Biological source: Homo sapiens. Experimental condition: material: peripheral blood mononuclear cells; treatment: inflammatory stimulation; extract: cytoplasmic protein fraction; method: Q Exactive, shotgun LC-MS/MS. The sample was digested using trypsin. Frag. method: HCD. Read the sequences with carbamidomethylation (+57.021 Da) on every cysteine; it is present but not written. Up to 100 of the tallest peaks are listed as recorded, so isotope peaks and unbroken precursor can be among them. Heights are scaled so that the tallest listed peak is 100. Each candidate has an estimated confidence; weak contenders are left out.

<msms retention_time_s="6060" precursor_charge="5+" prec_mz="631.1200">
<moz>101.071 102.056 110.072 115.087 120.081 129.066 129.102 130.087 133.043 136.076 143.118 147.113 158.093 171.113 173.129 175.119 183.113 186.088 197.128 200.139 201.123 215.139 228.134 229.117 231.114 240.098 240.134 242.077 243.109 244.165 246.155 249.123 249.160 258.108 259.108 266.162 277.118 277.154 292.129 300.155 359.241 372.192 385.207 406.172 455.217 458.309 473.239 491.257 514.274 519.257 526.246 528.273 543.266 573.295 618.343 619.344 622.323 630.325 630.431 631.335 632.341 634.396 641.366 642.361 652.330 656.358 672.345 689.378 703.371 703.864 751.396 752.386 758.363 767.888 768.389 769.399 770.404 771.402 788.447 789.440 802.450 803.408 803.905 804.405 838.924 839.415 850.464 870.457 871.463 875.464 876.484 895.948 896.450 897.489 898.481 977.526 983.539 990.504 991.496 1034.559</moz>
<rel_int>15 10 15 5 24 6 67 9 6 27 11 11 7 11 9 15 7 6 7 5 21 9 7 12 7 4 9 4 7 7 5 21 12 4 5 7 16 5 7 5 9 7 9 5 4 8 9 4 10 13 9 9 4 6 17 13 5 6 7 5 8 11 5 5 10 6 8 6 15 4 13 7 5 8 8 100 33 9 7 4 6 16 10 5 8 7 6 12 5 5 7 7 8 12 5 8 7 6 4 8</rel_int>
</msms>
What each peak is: 769.399 is y8, 770.404 is y8 isotope, 136.076 is immonium Y, 249.123 is y5-NH3++, 803.408 is y16++, 101.071 is immonium Q, 175.119 is y1, 703.371 is y14++, 110.072 is immonium H, 751.396 is y8-H2O, 519.257 is b4, 897.489 is y9, 249.160 is a2, 514.274 is y5, 102.056 is immonium E, 803.905 is y16++ isotope, 385.207 is y8++, 771.402 is y8 2nd isotope, 838.924 is y17++, 1034.559 is y10, 767.888 is y15++, 768.389 is y15++ isotope, 672.345 is y7, 896.450 is y18++ isotope, 158.093 is y1-NH3, 895.948 is y18++, 243.109 is int QGG, 573.295 is y11-NH3++, 277.154 is b2, 804.405 is y16++ 2nd isotope, 406.172 is int YQN
Ranking:
- IYQNIQDGSLDLNAAESGVQHKPSAPQGGR isolated at M+1 (fairly high, 90%)
Modifications: none; Formula: C133H212N42O47; Theoretical neutral mass: 3149.5490 Da; Matched intensity: 43%; Backbone bonds with an ion: 13 of 29; Protein: Ras-related protein Rab-14 (RAB14, P61106); Position in protein: 172-201; Precursor neutral mass: 3150.564 Da (M+1 peak); Order not fixed by the main ion series: I1-Y2, Q3-N4, I5-L12, S17-Q20, S24-A25, P26-G29